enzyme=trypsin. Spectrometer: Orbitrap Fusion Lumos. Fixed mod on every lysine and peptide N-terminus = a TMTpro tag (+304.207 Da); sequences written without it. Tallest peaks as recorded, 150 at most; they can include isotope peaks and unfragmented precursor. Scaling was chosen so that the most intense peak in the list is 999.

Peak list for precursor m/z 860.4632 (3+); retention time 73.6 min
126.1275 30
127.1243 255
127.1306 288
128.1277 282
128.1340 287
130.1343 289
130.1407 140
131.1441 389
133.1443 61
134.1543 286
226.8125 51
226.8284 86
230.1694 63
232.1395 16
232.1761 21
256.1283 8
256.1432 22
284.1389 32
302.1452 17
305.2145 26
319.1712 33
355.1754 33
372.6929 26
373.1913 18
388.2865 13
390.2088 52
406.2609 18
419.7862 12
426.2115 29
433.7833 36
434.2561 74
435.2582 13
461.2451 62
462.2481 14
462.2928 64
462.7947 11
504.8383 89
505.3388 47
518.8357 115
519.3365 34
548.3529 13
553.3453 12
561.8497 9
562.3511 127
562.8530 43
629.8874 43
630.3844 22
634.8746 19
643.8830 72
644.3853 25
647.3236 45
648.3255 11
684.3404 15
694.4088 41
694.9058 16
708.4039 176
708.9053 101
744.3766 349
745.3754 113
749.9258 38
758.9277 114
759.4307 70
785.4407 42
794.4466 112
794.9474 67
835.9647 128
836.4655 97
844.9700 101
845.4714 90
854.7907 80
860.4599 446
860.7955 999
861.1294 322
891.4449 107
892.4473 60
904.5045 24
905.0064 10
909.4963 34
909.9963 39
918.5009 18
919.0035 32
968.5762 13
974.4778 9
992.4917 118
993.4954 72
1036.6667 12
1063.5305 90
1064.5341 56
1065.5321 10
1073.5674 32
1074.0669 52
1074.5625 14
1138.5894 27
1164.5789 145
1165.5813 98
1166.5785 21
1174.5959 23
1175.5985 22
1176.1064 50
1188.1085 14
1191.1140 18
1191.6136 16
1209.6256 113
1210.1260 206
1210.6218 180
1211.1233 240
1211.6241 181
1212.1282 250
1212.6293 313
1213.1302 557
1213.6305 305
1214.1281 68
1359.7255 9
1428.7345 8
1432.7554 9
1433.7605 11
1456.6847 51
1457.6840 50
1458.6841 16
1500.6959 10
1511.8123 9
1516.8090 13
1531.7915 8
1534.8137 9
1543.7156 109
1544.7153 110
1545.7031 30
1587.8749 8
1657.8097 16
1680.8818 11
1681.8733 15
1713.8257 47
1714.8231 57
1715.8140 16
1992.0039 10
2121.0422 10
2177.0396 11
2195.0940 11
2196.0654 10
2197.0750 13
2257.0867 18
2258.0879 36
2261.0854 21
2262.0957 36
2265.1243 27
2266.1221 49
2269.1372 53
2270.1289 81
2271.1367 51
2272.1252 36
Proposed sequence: EKGISYETATFPWAASGR, 99%
Mods: only the fixed ones
Formula: C105[13C]14H181N25[15N]4O34
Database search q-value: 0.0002
Ions assigned:
126.1275  reporter ion
127.1243  reporter ion
127.1306  reporter ion
128.1277  reporter ion
128.1340  reporter ion
130.1343  reporter ion
130.1407  reporter ion
131.1441  reporter ion
133.1443  reporter ion
134.1543  reporter ion
232.1395  y2
256.1432  int PW-CO
284.1389  int PW
302.1452  y3-NH3
305.2145  whole tag
319.1712  y3
355.1754  int PWA
372.6929  y7 2+
373.1913  y7 2+ isotope
390.2088  y4
406.2609  a1
426.2115  int PWAA
433.7833  b2 2+
434.2561  b1
435.2582  b1 isotope
461.2451  y5
462.2481  y5 isotope
462.2928  b3 2+
462.7947  b3 2+ isotope
518.8357  b4 2+
519.3365  b4 2+ isotope
553.3453  b5-H2O 2+
562.3511  b5 2+
562.8530  b5 2+ isotope
634.8746  b6-H2O 2+
643.8830  b6 2+
644.3853  b6 2+ isotope
647.3236  y6
648.3255  y6 isotope
708.4039  b7 2+
708.9053  b7 2+ isotope
744.3766  y7
745.3754  y7 isotope
749.9258  b8-H2O 2+
758.9277  b8 2+
759.4307  b8 2+ isotope
785.4407  b9-H2O 2+
794.4466  b9 2+
794.9474  b9 2+ isotope
835.9647  b10-H2O 2+
836.4655  b10-H2O 2+ isotope
844.9700  b10 2+
845.4714  b10 2+ isotope
854.7907  prec-NH3 3+
860.4599  prec 3+
860.7955  prec 3+ isotope
861.1294  prec 3+ 2nd isotope
891.4449  y8
892.4473  y8 isotope
909.4963  b11-H2O 2+
909.9963  b11-H2O 2+ isotope
918.5009  b11 2+
919.0035  b11 2+ isotope
974.4778  y9-H2O
992.4917  y9
993.4954  y9 isotope
1036.6667  b4
1063.5305  y10
1064.5341  y10 isotope
1065.5321  y10 2nd isotope
1073.5674  y17 2+
1074.0669  y17 2+ isotope
1074.5625  y17 2+ 2nd isotope
1164.5789  y11
1165.5813  y11 isotope
1166.5785  y11 2nd isotope
1456.6847  y13
1457.6840  y13 isotope
1458.6841  y13 2nd isotope
1543.7156  y14
1544.7153  y14 isotope
1587.8749  b9
1713.8257  y16
1714.8231  y16 isotope
1715.8140  y16 2nd isotope